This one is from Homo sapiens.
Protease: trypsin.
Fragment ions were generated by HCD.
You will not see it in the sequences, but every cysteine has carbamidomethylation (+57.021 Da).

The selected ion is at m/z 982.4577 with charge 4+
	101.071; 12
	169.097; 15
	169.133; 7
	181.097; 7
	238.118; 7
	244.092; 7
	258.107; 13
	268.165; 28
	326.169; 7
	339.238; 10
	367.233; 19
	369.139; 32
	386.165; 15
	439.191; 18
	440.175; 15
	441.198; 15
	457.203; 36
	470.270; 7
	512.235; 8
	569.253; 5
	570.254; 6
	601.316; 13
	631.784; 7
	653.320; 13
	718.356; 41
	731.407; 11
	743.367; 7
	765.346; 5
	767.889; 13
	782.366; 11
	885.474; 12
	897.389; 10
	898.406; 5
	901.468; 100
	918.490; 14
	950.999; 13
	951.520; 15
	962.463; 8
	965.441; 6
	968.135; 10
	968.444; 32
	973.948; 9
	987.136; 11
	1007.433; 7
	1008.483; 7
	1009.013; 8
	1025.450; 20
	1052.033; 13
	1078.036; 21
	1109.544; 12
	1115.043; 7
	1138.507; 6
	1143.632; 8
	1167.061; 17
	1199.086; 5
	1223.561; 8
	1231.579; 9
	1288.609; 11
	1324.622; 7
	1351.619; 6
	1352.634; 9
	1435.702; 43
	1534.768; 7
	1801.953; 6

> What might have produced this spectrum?
1) QEQAPVEDAGPTGANEDDSDVPAVVPLSEYDAVEREK, 99%

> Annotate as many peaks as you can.
  101.071 a1
  169.097 internal AP
  244.092 internal NE
  258.107 b2
  268.165 internal APV
  326.169 internal PVE
  367.233 internal VPAV
  369.139 b3-17
  386.165 b3
  439.191 b4-18
  440.175 b4-17
  441.198 internal PVED
  457.203 b4
  512.235 internal PVEDA
  569.253 internal PVEDAG
  570.254 internal PTGANE
  601.316 y16^3+
  653.320 b6
  718.356 y12^2+
  731.407 y6
  765.346 b7-17
  767.889 y13^2+
  782.366 b7
  897.389 b8
  901.468 y16^2+
  950.999 y17^2+
  968.135 y27^3+
  968.444 b9
  987.136 y28^3+
  1007.433 b10-18
  1025.450 b10
  1052.033 y19^2+
  1109.544 y20^2+
  1167.061 y21^2+
  1223.561 b12
  1231.579 y22^2+
  1288.609 y23^2+
  1351.619 b14
  1352.634 y25^2+
  1435.702 y12
  1534.768 y13
  1801.953 y16

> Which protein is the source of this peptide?
A-kinase anchor protein 12 (AKAP12, Q02952), residues 823 to 859.

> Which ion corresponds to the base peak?
For m/z 901.468, the assignment is y16^2+: the last 16 residues (PAVVPLSEYDAVEREK), charge 2+.

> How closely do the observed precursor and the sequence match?
Taking 982.4567 as the calculated m/z, the error equals +1.0 ppm.